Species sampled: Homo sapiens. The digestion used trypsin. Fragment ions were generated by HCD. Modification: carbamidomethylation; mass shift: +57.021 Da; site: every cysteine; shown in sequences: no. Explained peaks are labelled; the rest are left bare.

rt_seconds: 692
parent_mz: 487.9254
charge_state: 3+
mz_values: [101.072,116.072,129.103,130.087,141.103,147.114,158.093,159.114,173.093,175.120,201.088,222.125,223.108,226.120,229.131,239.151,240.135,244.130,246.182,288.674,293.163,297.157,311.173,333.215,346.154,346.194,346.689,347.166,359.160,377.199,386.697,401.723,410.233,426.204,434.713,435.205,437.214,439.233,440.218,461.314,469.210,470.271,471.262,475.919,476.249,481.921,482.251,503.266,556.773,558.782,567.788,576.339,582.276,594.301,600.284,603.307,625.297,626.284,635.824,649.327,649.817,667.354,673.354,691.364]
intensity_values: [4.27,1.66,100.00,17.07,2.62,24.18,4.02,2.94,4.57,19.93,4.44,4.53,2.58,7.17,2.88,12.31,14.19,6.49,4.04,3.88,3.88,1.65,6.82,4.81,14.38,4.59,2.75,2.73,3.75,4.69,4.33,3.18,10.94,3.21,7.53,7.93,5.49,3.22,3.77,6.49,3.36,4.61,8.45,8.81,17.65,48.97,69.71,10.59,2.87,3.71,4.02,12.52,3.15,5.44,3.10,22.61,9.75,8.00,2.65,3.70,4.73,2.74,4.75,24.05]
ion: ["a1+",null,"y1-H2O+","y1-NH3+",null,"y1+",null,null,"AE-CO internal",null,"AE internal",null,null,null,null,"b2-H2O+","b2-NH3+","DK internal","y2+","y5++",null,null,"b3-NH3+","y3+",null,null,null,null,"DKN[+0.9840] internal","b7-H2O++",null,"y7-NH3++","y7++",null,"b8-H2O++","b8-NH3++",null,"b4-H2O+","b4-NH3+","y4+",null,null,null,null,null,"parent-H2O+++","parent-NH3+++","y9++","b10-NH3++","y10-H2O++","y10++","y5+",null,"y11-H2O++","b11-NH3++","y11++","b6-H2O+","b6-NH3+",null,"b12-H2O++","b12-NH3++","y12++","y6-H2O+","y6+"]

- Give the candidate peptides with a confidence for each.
    QKAEADKN[+0.9840]DKSVK (near certain, 99%)

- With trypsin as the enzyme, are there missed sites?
  The number of missed sites is 3: after K2, K7 and K10.

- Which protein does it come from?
  Heat shock protein HSP 90-alpha (HSP90AA1, P07900), residues 648 to 660.